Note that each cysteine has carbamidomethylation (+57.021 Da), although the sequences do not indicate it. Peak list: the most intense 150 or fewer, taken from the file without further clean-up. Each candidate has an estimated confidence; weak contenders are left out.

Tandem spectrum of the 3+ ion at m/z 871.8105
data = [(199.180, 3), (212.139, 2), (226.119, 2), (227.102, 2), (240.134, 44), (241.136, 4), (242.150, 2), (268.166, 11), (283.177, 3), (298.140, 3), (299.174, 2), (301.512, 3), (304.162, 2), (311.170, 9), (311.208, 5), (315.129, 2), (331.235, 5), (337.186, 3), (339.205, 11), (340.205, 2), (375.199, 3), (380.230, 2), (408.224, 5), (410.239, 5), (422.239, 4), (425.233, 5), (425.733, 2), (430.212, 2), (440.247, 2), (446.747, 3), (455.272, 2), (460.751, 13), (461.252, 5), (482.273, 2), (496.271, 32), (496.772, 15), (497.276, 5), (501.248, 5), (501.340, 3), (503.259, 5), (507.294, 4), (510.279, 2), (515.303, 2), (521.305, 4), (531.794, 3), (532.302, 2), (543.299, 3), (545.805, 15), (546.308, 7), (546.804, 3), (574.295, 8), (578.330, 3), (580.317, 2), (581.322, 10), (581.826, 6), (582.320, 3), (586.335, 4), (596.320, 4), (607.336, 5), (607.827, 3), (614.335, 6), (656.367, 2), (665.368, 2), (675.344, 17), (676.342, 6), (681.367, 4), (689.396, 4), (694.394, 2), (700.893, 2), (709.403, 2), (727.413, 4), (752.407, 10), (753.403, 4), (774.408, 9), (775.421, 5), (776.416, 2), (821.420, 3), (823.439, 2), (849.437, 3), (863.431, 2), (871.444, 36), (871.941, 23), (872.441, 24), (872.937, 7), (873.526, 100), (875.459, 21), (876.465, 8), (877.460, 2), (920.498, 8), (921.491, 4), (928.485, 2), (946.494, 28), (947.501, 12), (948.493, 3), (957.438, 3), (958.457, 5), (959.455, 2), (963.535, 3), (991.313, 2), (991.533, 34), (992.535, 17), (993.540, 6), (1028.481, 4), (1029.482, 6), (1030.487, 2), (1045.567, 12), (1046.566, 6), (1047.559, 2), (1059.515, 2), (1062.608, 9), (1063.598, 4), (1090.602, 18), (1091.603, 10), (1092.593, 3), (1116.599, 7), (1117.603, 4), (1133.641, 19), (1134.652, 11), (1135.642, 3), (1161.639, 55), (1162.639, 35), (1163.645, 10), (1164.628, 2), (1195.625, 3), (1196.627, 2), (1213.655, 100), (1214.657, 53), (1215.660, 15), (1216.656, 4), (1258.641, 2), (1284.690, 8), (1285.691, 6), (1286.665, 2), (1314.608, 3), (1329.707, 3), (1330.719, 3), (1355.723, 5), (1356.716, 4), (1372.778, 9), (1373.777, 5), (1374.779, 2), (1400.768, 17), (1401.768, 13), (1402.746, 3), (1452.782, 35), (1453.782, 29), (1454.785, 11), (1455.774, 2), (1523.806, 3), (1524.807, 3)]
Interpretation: AVQRPEAPAAVAPAAPAVATVTAQAER (0.99)
Monoisotopic mass: 2612.4034 Da | Explained intensity: 71% | Cleavages seen: 22 of 26 | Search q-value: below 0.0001
Annotated peaks: 1213.655 -> y12; 1161.639 -> b12; 1214.657 -> y12 M+1; 240.134 -> int. APA; 1452.782 -> y15; 1162.639 -> b12 M+1; 991.533 -> b10; 496.271 -> b10 2+; 1453.782 -> y15 M+1; 946.494 -> y9; 875.459 -> y8; 1133.641 -> a12; 1090.602 -> b11; 992.535 -> b10 M+1; 1400.768 -> b15; 675.344 -> y6; 1215.660 -> y12 M+2; 496.772 -> b10 2+ M+1; 545.805 -> b11 2+; 460.751 -> b9 2+; 1401.768 -> b15 M+1; 947.501 -> y9 M+1; 1045.567 -> y10; 1454.785 -> y15 M+2; 268.166 -> int. VAP; 1134.652 -> a12 M+1; 339.205 -> int. PAAV; 752.407 -> b7; 581.322 -> b12 2+; 1091.603 -> b11 M+1; 1163.645 -> b12 M+2; 1062.608 -> a11; 1372.778 -> a15; 774.408 -> y7; 311.170 -> int. APAA; 1284.690 -> y13; 574.295 -> y5; 920.498 -> b9; 876.465 -> y8 M+1; 1116.599 -> y11; 546.308 -> b11 2+ M+1; 1285.691 -> y13 M+1; 1046.566 -> y10 M+1; 676.342 -> y6 M+1; 993.540 -> b10 M+2; 581.826 -> b12 2+ M+1; 607.336 -> y12 2+; 410.239 -> int. PAAVA; 425.233 -> b8 2+; 408.224 -> int. PAAPA; 1355.723 -> y14; 461.252 -> b9 2+ M+1; 497.276 -> b10 2+ M+2; 1373.777 -> a15 M+1; 503.259 -> y4; 507.294 -> int. PAAVAP; 1216.656 -> y12 M+3; 1117.603 -> y11 M+1; 681.367 -> b6; 241.136 -> int. APA M+1; 1356.716 -> y14 M+1; 298.140 -> int. PEA; 963.535 -> a10; 1523.806 -> y16; 375.199 -> y3; 337.186 -> int. PAAP; 1524.807 -> y16 M+1; 304.162 -> y2; 665.368 -> b14 2+; 928.485 -> y9-H2O; 242.150 -> int. AAV; 425.733 -> b8 2+ M+1; 299.174 -> b3; 656.367 -> b14-H2O 2+; 455.272 -> b4; 1374.779 -> a15 M+2; 340.205 -> int. PAAV M+1; 227.102 -> int. PE; 700.893 -> b15 2+

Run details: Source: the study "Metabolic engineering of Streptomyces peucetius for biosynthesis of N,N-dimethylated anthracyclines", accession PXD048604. The sample under study is from Streptomyces peucetius subsp. caesius. Biomass lysed in SDS buffer, chloroform-methanol precipitation, RapiGest, DTT/iodoacetamide, trypsin digestion, StageTip C18 desalting; nanoLC (HSS T3 C18) on Q Exactive HF, positive DDA, MaxQuant LFQ. Protease: trypsin. Tandem mass spectra were obtained on Q Exactive HF by means of HCD fragmentation.